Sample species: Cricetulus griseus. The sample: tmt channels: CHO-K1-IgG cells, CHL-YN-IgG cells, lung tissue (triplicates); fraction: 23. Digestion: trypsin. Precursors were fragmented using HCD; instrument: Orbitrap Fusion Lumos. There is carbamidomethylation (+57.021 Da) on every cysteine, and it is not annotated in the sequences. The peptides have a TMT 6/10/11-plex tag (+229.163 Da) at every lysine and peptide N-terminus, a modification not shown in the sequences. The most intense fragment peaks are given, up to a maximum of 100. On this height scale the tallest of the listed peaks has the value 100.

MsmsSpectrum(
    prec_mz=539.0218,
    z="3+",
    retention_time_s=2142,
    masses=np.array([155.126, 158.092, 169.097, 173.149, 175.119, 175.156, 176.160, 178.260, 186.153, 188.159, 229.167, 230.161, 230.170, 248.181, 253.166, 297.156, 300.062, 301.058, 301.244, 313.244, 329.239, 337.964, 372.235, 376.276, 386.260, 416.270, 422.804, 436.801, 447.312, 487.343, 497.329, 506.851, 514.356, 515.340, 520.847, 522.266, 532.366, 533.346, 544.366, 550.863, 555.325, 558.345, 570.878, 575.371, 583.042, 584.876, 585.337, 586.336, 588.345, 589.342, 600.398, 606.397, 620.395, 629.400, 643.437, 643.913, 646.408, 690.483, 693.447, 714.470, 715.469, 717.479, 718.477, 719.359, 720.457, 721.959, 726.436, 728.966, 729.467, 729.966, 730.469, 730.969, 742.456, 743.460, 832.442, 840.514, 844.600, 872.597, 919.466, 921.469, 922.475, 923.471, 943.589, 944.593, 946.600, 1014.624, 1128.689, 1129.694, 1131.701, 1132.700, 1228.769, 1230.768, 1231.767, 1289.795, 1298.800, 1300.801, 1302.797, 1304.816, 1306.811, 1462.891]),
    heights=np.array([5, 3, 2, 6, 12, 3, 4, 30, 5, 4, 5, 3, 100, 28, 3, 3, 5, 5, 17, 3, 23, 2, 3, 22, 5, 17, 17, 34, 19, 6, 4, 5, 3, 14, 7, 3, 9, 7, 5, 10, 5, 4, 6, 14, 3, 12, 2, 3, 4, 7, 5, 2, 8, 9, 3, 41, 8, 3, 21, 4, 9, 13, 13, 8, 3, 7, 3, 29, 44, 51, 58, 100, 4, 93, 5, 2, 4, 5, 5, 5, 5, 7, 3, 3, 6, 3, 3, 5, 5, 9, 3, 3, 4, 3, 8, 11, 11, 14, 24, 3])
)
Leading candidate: VSVKPAQAK
Posterior probability: 99%
Modified residues: only the fixed ones; Molecular formula: C65[13C]12H134N15[15N]3O18; Theoretical neutral mass: 1614.0437 Da; Mass error: -0.1 ppm; Matched intensity: 40%; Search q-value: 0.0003; Precursor neutral mass: 1614.044 Da; Order not shown by the fragments: none
Ions assigned:
m/z 230.170: cleaved tag
m/z 297.156: internal PAQ
m/z 301.244: a_1
m/z 329.239: b_1
m/z 372.235: y_5²⁺
m/z 376.276: y_1
m/z 416.270: b_2
m/z 436.801: b_4²⁺
m/z 447.312: y_2
m/z 487.343: a_3
m/z 497.329: b_3-H2O
m/z 515.340: b_3
m/z 520.847: b_6²⁺
m/z 533.346: precursor-NH3³⁺
m/z 544.366: internal SVK
m/z 550.863: y_6²⁺
m/z 558.345: y_3-NH3
m/z 575.371: y_3
m/z 584.876: b_7²⁺
m/z 600.398: y_7²⁺
m/z 620.395: b_8²⁺
m/z 643.913: y_8²⁺
m/z 646.408: y_4
m/z 726.436: y_5-NH3
m/z 743.460: y_5
m/z 844.600: a_4
m/z 872.597: b_4